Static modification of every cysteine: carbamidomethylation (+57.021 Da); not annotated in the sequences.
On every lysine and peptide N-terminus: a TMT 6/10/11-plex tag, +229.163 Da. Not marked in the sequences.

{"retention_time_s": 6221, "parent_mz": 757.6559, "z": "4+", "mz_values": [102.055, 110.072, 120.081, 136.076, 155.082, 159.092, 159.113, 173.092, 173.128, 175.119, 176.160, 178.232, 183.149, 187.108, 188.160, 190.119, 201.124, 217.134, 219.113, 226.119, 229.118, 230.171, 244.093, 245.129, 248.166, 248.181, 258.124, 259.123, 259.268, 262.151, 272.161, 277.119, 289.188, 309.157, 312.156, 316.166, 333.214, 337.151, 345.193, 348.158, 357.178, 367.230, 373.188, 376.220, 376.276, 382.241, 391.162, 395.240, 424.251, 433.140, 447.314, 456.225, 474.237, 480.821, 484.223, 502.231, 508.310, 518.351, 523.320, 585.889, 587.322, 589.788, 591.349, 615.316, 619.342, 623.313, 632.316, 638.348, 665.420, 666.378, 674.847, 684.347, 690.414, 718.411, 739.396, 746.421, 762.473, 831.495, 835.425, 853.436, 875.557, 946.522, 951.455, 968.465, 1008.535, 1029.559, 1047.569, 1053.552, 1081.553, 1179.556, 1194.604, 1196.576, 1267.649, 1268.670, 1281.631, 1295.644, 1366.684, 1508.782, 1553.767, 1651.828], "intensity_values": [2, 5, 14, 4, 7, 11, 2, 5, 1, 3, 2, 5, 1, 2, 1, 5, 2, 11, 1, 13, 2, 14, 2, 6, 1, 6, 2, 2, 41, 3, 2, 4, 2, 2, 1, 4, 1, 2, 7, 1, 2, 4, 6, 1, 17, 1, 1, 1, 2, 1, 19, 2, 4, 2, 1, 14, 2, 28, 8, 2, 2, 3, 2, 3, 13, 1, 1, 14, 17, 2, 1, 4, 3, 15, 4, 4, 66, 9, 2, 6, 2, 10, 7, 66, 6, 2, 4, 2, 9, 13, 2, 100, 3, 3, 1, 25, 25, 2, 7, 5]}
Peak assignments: y1 +K (376.276) | y2 +A (447.314) | y3 +A (518.351) | y4 +F (665.420) | y4 2+ (333.214) | y5 +P (762.473) | y6 +I (875.557) | b1 +H (367.230) | b2 +G (424.251) | b3 +V (523.320) | b4 +D (638.348) | b5 +T (739.396) | b6 +N (853.436) | b7 +D (968.465) | b8 +I (1081.553) | b9 +D (1196.576) | b10 +V (1295.644) | b11 +A (1366.684) | b13 +WV (1651.828) | b6-H2O (835.425) | b9-NH3 (1179.556) | b9-H2O 2+ (589.788) | b11-H2O 2+ (674.847) | a8 (1053.552) | a10 (1267.649) | int. PG (155.082) | int. DI-CO (201.124) | int. PF-CO (217.134) | int. AF (219.113) | int. PGA (226.119) | int. DI (229.118) | int. PF (245.129) | int. AW (258.124) | int. FE (277.119) | int. PFA (316.166) | int. AFE (348.158) | int. PGAF (373.188) | int. PGAFE (502.231) | int. PGAFEI (615.316) | Imm-E (102.055) | Imm-H (110.072) | Imm-F (120.081) | Imm-W (159.092) | cleaved tag (230.171)
Call: HGVDTNDIDVAWVPGAFEIPFAAK - 80% or HGVESNDIDVAWVPGAFEIPFAAK - 20%

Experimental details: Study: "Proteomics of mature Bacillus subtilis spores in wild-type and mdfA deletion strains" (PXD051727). Sample species: Bacillus subtilis PY79. Sample conditions: strain: PY79; material: mature spores; extract: high pH reversed-phase peptide fraction; fraction: 5. Peptides were generated by digestion with trypsin. Note that the instrument was Orbitrap Fusion.